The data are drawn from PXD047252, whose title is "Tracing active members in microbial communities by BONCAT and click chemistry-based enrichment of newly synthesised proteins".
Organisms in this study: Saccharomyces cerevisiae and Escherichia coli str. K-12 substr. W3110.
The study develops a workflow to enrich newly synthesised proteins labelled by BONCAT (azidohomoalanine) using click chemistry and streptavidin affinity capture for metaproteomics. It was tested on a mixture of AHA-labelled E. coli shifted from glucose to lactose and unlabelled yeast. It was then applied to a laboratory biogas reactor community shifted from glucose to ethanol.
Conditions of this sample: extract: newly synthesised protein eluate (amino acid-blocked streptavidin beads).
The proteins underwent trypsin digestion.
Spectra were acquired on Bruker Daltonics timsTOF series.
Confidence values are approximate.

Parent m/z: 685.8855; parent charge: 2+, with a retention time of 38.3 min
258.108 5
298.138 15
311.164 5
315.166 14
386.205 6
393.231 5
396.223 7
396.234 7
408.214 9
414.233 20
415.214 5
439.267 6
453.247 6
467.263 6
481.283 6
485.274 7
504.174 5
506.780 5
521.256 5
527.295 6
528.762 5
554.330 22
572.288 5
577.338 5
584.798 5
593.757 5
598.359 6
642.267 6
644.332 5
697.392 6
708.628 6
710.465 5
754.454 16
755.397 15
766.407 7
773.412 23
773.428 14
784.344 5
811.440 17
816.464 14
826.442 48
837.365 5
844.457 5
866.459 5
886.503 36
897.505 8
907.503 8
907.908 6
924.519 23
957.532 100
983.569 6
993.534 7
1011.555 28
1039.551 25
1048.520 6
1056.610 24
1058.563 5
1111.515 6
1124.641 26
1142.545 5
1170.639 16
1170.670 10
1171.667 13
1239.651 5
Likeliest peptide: SLNVALRQELDL
How sure: 99%
Mods: none | Mass error: -0.1 ppm | Matched intensity: 50% | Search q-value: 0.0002 | Organism: Escherichia coli | Cleavage: one end was not made by the enzyme | Order not shown by the fragments: S1-L2, Q8-E9
Fragment annotation:
258.108: internal QE
298.138: b3-NH3
315.166: b3
396.223: b4-H2O
414.233: b4
467.263: b5-H2O
485.274: b5
527.295: internal LRQE
598.359: b6
754.454: b7
755.397: y6-H2O
773.412: y6
886.503: y7
957.532: y8
993.534: b9-H2O
1011.555: b9
1056.610: y9
1124.641: b10
1170.639: y10
1239.651: b11